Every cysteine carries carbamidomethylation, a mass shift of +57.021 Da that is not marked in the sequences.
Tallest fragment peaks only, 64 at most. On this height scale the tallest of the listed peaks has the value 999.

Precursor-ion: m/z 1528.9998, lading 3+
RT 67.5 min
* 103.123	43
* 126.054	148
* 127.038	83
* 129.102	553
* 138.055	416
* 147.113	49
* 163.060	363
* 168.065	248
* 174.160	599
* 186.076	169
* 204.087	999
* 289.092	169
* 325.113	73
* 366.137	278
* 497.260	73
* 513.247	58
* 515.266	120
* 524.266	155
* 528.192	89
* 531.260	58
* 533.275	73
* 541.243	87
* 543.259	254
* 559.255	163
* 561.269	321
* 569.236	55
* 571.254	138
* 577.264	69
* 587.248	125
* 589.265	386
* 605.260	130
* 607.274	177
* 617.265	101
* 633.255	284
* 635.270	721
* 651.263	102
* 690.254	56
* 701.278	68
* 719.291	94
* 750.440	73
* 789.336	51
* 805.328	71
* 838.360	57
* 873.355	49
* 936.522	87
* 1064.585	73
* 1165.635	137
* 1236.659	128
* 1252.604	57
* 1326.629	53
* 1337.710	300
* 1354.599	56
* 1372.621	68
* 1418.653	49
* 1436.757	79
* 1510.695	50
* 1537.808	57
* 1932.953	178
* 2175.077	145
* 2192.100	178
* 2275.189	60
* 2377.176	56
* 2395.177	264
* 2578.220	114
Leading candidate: YVYNDTVTATQWLIDYVK plus an N-glycan near 2393 Da; its composition is open
Confidence in the match: 90%
Neutral mass: 4583.978 Da
Peak annotations: 129.10: y1-H2O, 138.06: ox HexNAc fragment, 147.11: y1, 168.07: ox HexNAc-2H2O, 186.08: ox HexNAc-H2O, 204.09: ox HexNAc, 366.14: ox HexHexNAc, 524.27: y4, 528.19: ox Hex2HexNAc, 750.44: y6, 838.36: b7-NH3, 936.52: y7, 1064.59: y8, 1165.64: y9, 1236.66: y10, 1337.71: y11, 1436.76: y12, 1537.81: y13, 2192.10: Y0, 2395.18: Y1

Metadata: Proteolysis: trypsin.